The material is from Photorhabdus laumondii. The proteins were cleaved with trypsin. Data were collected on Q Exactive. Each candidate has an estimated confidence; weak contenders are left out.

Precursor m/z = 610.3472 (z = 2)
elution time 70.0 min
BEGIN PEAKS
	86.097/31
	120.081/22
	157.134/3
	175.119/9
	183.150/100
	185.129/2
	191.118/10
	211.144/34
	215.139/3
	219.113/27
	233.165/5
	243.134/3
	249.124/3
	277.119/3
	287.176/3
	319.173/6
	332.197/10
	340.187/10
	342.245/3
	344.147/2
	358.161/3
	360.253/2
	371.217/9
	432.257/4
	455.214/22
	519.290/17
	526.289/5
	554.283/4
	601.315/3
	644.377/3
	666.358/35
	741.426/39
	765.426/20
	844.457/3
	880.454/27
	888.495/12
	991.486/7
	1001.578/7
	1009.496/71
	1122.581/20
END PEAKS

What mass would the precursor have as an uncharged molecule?
1218.680 Da, calculated as (m/z − 1.00728) × 2.

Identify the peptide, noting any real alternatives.
FALFPNILER (99%)

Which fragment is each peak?
ion	m/z
y1 +R	175.119
y5	644.377
y6 +P	741.426
y6(2+)	371.217
y7 +F	888.495
y8 +L	1001.578
b2 +FA	219.113
b3 +L	332.197
a2	191.118
L/I immonium	86.097
F immonium	120.081

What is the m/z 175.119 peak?
The identity of the m/z 175.119 peak is y1: the last residue (R), charge 1+.